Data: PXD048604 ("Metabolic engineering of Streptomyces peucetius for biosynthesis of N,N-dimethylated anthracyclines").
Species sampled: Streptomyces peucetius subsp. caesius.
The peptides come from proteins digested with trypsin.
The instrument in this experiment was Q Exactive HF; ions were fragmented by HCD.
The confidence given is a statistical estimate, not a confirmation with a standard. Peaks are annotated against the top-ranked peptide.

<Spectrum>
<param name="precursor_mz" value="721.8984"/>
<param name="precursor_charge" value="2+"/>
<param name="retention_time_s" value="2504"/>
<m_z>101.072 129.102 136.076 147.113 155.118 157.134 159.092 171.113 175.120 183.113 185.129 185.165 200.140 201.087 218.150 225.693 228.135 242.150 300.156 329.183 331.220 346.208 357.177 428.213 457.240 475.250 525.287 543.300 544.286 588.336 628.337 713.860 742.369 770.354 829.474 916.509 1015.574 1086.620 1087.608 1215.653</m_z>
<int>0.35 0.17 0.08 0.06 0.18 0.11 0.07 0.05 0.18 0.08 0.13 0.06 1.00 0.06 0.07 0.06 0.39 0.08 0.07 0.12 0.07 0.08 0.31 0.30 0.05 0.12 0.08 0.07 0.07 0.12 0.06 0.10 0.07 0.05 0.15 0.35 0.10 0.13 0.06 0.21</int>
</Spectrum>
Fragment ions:
y1 +K 147.113
y2 +A 218.150
y3 +Q 346.208
y4 +E 475.250
y5 +L 588.336
y8 +GAL 829.474
y9 +S 916.509
y10 +V 1015.574
y11 +A 1086.620
y12 +E 1215.653
b2 +[Carbamidomethyl]-AV 228.135
b3 +E 357.177
b4 +A 428.213
b8 742.369
y1-H2O 129.102
y4-H2O 457.240
a1 101.072
a2 200.140
a3 329.183
int AL-CO 157.134
int AV 171.113
int AL 185.129
int EA 201.087
int GAL 242.150
int VEA 300.156
Putative peptide: [Carbamidomethyl]-AVEAVSGALLEQAK (70%)
Measured neutral mass: 1441.782 Da